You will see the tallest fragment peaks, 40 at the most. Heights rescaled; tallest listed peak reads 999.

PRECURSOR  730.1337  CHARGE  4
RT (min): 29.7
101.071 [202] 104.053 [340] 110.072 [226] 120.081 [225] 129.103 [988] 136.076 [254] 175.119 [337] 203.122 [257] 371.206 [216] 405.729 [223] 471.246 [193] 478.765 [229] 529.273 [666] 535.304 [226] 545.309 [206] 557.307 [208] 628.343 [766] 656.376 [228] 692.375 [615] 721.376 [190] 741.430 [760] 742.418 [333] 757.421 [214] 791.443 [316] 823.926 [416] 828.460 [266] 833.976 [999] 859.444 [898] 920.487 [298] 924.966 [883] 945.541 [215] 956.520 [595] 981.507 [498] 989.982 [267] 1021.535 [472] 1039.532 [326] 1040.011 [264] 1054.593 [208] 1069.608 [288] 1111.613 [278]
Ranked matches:
1. KSLNNVTAQLMAYDEKGDVVLVSAHSK	99%
Modified residues: none; Formula: C126H209N35O42S; Matched intensity: 66%; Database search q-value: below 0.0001; Source protein: Large ribosomal subunit protein uL18 (rpl18, Q6LXD4); Position in protein: 39-65; Taxon: Methanococcus maripaludis
Ion assignments: {"Q immonium": 101.071, "M immonium": 104.053, "H immonium": 110.072, "y1-H2O": 129.103, "Y immonium": 136.076, "y3": 371.206, "b8-H2O²⁺": 405.729, "b9²⁺": 478.765, "y5": 529.273, "b10²⁺": 535.304, "b5": 557.307, "y6": 628.343, "b6": 656.376, "y7": 741.430, "b7": 757.421, "y15²⁺": 823.926, "b8": 828.460, "y16²⁺": 859.444, "y17²⁺": 924.966, "b9": 956.520, "y18²⁺": 981.507, "b18²⁺": 989.982, "y10": 1054.593, "b10": 1069.608, "y11": 1111.613}

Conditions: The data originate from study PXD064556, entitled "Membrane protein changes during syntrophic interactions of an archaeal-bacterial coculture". Species in the dataset: Nitratidesulfovibrio vulgaris str. Hildenborough and Methanococcus maripaludis S2. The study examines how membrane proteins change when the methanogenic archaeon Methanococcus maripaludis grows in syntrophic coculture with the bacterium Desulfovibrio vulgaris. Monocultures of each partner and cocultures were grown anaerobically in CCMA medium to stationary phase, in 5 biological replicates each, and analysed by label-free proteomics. Digest: trypsin. Acquisition: HCD on Orbitrap Exploris 480.